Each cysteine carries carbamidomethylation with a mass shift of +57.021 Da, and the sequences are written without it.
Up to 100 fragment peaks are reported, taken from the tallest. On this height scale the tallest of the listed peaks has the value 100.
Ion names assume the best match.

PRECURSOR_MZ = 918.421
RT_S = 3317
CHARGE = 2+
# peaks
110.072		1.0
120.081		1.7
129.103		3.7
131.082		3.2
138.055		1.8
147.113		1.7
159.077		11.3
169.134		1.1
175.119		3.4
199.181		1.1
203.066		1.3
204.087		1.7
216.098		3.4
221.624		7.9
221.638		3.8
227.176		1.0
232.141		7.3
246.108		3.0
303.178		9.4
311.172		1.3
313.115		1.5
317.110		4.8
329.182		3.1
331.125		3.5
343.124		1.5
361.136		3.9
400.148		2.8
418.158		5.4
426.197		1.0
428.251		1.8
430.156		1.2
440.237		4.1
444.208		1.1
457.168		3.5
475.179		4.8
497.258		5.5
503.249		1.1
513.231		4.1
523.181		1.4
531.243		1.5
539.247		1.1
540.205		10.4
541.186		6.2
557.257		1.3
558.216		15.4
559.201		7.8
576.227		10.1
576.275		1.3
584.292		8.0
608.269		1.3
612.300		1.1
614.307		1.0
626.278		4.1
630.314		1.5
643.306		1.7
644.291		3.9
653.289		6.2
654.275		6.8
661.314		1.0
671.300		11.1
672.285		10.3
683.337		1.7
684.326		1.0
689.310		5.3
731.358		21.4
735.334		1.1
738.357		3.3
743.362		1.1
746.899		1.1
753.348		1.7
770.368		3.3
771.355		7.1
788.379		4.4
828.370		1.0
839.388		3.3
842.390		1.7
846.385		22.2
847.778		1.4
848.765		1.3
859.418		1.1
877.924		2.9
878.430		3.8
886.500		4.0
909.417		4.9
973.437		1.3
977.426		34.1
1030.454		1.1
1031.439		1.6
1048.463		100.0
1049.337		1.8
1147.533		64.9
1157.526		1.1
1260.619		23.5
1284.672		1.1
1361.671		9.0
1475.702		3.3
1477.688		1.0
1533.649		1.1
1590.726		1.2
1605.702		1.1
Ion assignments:
ion	m/z
imm(H)	110.072
imm(F)	120.081
a2	131.082
b2	159.077
y1	175.119
int SD	203.066
int NT	216.098
y2	232.141
b3	246.108
y3	303.178
int NTL-H2O	311.172
int DNT-H2O	313.115
int SDN	317.110
int NTL	329.182
int DNT	331.125
b4-H2O	343.124
b4	361.136
int SDNT	418.158
int NTLV	428.251
y4	440.237
int DNTL	444.208
b5-H2O	457.168
b5	475.179
y5	497.258
b6-H2O	558.216
b6-NH3	559.201
b6	576.227
y6	584.292
a7	661.314
b7-H2O	671.300
b7-NH3	672.285
b7	689.310
y7	731.358
y14 2+	738.357
b8-H2O	770.368
b8-NH3	771.355
b8	788.379
y8-H2O	828.370
y16 2+	839.388
b9-NH3	842.390
y8	846.385
b9	859.418
prec-H2O 2+	909.417
b10-NH3	973.437
y9	977.426
y10-H2O	1030.454
y10-NH3	1031.439
y10	1048.463
y11	1147.533
y12	1260.619
y13	1361.671
y14	1475.702
y15	1590.726
Possible identities:
* SASDNTLVAMDFSGHAGR, probability 0.99
PTMs: none
Matched intensity: 81%
Protein match: Growth factor receptor-bound protein 7 (GRB7, Q14451)
Measured neutral mass: 1834.827 Da

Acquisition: The sample is from Homo sapiens. Sample conditions: material: kidney tissue; method: LC-MS/MS, Q Exactive HF. Proteins were cut into peptides with trypsin. Fragmented by HCD.